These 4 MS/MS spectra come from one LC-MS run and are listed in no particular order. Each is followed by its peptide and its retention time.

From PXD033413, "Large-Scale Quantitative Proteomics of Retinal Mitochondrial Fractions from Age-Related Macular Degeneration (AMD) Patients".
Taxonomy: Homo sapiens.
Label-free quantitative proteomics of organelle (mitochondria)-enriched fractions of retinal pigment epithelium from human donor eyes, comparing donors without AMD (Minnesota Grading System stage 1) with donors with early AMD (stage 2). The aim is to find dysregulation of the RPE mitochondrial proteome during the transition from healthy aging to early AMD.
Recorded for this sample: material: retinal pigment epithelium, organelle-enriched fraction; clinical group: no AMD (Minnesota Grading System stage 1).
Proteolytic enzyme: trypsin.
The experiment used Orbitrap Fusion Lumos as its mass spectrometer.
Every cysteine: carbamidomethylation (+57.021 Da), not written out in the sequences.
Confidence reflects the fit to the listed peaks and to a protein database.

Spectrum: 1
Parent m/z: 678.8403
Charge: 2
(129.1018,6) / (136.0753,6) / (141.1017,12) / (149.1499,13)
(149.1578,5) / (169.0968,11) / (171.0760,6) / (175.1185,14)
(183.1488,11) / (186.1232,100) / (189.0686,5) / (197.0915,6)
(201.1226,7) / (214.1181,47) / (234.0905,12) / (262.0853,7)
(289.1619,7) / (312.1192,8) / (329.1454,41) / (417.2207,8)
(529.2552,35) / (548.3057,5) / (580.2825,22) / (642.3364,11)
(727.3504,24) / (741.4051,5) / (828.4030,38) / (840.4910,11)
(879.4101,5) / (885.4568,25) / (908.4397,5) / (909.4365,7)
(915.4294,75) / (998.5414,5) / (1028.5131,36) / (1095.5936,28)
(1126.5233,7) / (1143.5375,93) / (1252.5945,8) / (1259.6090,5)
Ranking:
  CTPLGSVLPPCR (99%)
Assignments:
y1 +R: 175.1185
y4 +PPC: 529.2552
y5 +L: 642.3364
y6 +V: 741.4051
y8 +GS: 885.4568
y9 +L: 998.5414
y10 +P: 1095.5936
y10 2+: 548.3057
b2 +CT: 262.0853
a2: 234.0905
Further peaks fit a co-eluting peptide: NVDLSTFYQNR [z=2] - b2 214.1181, y2 289.1619, b3 329.1454, y3 417.2207, y4 580.2825, y5 727.3504, y6 828.4030, y7 915.4294, y8 1028.5131, y9 1143.5375
Recorded at 70.6 min

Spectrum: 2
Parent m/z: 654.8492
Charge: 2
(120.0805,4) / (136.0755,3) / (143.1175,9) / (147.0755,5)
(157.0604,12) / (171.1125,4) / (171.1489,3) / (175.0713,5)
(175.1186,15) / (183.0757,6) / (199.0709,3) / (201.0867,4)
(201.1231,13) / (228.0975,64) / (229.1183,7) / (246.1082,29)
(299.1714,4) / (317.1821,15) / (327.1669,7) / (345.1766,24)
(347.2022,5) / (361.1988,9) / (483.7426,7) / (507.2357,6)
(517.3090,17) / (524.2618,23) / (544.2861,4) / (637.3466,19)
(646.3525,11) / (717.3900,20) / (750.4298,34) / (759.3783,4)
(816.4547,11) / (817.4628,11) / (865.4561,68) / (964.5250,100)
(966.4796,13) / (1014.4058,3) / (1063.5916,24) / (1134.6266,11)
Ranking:
  SSAVVDLLYWR (99%)
Assignments:
y1 +R: 175.1186
y2 +W: 361.1988
y3 +Y: 524.2618
y4 +L: 637.3466
y5 +L: 750.4298
y6 +D: 865.4561
y7 +V: 964.5250
y8 +V: 1063.5916
y9 +A: 1134.6266
b2 +SS: 175.0713
b3 +A: 246.1082
b4 +V: 345.1766
y3-NH3: 507.2357
b2-H2O: 157.0604
b3-H2O: 228.0975
b4-H2O: 327.1669
a2: 147.0755
a4: 317.1821
int(AV-CO): 143.1175
int(AV): 171.1125
int(DL-CO): 201.1231
int(DL): 229.1183
imm(Y): 136.0755
Further peaks fit a co-eluting peptide: DTNGENIAESLVAEGLATR [z=3] - y3 347.2022, y5 517.3090, y6 646.3525, y7 717.3900, y8 816.4547
Recorded at 123.6 min

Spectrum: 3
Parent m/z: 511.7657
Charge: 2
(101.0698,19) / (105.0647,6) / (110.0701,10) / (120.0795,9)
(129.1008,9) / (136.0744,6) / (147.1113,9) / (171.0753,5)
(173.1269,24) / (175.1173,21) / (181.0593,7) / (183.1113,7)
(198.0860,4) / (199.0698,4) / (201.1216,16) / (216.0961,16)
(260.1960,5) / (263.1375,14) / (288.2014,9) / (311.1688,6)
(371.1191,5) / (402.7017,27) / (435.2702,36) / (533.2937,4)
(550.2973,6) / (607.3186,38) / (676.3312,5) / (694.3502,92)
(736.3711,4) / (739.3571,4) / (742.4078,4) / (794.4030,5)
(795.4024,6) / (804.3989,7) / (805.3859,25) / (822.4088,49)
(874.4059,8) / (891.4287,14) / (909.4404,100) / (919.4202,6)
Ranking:
  ISQSGDFLR (99%)
Assignments:
y1 +R: 175.1173
y2 +L: 288.2014
y3 +F: 435.2702
y4 +D: 550.2973
y5 +G: 607.3186
y6 +S: 694.3502
y7 +Q: 822.4088
y8 +S: 909.4404
b2 +IS: 201.1216
y7-H2O: 804.3989
y7-NH3: 805.3859
y7-H2O 2+: 402.7017
y8-H2O: 891.4287
b2-H2O: 183.1113
b3-H2O: 311.1688
a2: 173.1269
int(SQ-H2O): 198.0860
int(SQ): 216.0961
imm(Q): 101.0698
imm(F): 120.0795
Recorded at 40.4 min

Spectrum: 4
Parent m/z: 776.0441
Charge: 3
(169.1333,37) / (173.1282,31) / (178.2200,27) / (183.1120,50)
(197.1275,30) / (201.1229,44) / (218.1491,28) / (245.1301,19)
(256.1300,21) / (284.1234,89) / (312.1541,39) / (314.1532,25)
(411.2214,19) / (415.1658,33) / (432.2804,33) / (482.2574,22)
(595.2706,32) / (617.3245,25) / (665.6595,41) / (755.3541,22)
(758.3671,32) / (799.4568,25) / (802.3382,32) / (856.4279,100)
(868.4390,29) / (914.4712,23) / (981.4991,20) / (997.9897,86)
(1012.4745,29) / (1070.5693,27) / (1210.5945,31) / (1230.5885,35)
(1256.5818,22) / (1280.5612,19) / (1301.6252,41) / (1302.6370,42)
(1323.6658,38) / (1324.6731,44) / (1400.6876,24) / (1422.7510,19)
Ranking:
  VTMPGEPVDVACGVDHMVTLAK (99%)
Assignments:
y2 +AK: 218.1491
y4 +TL: 432.2804
y7 +HMV: 799.4568
y8 +D: 914.4712
y10 +GV: 1070.5693
y11 +C: 1230.5885
y12 +A: 1301.6252
y13 +V: 1400.6876
y14 2+ +D: 758.3671
y16 2+ +PV: 856.4279
y19 2+ +PGE: 997.9897
y19 3+: 665.6595
b2 +VT: 201.1229
b12: 1256.5818
b2-H2O: 183.1120
b3-H2O: 314.1532
a2: 173.1282
int(PV-CO): 169.1333
int(PV): 197.1275
int(PGE): 284.1234
int(PVD): 312.1541
int(PVDV): 411.2214
int(MPGE): 415.1658
int(PVDVA): 482.2574
int(PGEPVD): 595.2706
y12 13C: 1302.6370
Recorded at 107.0 min